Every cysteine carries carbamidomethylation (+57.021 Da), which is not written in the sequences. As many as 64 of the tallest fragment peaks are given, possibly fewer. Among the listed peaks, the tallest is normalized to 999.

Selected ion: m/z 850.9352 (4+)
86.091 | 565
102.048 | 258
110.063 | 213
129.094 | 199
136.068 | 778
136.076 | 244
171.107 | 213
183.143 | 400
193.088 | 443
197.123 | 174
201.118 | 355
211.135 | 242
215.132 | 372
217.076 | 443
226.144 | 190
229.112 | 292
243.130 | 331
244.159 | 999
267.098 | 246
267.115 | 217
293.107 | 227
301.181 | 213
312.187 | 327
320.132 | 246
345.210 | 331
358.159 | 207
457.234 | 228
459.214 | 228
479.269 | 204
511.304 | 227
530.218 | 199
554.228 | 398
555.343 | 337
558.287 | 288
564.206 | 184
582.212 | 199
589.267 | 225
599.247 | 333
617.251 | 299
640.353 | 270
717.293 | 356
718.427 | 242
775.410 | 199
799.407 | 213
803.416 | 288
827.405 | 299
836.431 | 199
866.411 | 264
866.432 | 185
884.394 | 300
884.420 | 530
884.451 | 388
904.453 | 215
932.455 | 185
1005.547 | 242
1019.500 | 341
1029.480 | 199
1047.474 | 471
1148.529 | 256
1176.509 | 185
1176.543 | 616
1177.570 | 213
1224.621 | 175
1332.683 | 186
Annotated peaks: 345.21 y_3; 555.34 y_5; 718.43 y_6; 530.22 b_4; 617.25 b_5; 827.41 b_7; 884.42 b_8; 1047.47 b_9; 1176.51 b_10; 799.41 b_21+++; 1019.50 b_27+++; 599.25 b_5-H2O; 866.41 b_8-H2O; 1029.48 b_9-H2O; 1148.53 a_10; 358.16 int(DIE); 136.08 Y immonium
Plausible peptides:
  EDERSPLGYELAVTDIEVIHEATDYPITPK (90%)
Chemical formula: C151H234N36O53
Precursor error: +11.6 ppm
Cleavages seen: 10 of 29
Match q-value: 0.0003
Species: Bacillus subtilis
Observed mass: 3399.712 Da

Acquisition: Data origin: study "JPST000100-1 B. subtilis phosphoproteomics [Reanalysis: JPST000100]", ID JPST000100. The sample was sourced from Bacillus subtilis. The sample: extract: phosphopeptide enrichment. The proteins were cleaved with trypsin. Instrument = TripleTOF 5600.